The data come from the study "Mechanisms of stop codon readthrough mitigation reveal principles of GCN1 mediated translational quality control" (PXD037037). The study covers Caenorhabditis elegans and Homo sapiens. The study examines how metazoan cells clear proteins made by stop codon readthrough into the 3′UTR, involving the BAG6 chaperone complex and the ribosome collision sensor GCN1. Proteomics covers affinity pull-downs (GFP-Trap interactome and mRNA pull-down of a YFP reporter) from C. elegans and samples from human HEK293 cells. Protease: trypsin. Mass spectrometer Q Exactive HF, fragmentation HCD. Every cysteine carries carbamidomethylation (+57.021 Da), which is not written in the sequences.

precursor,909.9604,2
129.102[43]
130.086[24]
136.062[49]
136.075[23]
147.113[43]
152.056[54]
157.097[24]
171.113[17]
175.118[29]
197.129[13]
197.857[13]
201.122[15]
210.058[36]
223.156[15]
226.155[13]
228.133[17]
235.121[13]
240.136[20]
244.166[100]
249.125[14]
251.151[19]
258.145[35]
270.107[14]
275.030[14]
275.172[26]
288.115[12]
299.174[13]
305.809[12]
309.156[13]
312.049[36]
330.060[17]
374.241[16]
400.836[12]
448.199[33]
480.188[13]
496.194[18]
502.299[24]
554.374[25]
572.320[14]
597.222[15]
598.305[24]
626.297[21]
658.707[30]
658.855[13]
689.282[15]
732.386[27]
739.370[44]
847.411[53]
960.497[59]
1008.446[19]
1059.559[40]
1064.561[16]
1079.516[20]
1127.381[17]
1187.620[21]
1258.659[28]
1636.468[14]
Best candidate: VGTSSEAQVIDTEQVQK, near certain
Modified residues: none
Molecular formula: C75H127N21O31
Calculated monoisotopic mass: 1817.9007 Da
Precursor mass error: +3.1 ppm
Explained intensity: 34%
Bonds covered: 12 of 16
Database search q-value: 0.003
From protein: Large ribosomal subunit protein bL21m (mrpl-21, Q6A575)
Location: 27-43
Protein's organism: Caenorhabditis elegans
Precursor neutral mass: 1817.906 Da
Peaks accounted for:
ion	m/z
a2+	129.102
y1-NH3+	130.086
y1+	147.113
b2+	157.097
b3-H2O+	240.136
b3+	258.145
y2+	275.172
y3+	374.241
y4+	502.299
y6+	732.386
y7+	847.411
y8+	960.497
y9+	1059.559
y10+	1187.620
y11+	1258.659